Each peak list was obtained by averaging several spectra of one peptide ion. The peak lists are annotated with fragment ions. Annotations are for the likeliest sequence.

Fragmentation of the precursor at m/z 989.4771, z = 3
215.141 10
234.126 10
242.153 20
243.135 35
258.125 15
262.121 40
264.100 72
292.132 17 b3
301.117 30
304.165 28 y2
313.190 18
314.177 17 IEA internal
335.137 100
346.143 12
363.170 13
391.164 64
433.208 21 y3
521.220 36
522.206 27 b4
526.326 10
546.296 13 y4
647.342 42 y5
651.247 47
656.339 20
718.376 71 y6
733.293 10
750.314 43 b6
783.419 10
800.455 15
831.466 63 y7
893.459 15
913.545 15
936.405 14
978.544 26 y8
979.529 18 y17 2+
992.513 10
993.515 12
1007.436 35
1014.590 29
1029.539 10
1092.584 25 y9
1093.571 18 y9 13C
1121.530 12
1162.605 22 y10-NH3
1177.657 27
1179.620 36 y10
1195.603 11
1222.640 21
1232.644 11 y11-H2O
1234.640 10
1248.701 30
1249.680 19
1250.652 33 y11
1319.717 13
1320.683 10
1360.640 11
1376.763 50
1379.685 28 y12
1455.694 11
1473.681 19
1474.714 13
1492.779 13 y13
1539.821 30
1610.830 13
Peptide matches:
1. GYAW[+43.9898]LDTGTHQSLIEASNFIATIEER | very high, 99%
Modified residues: carboxylation on W4; Calculated monoisotopic mass: 2965.4094 Da; Bond coverage: 16 of 25; Protein: Glucose-1-phosphate thymidylyltransferase 1 (rfbA, P37744)

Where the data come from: The sample analysed here came from Escherichia coli. The fragments were produced by HCD.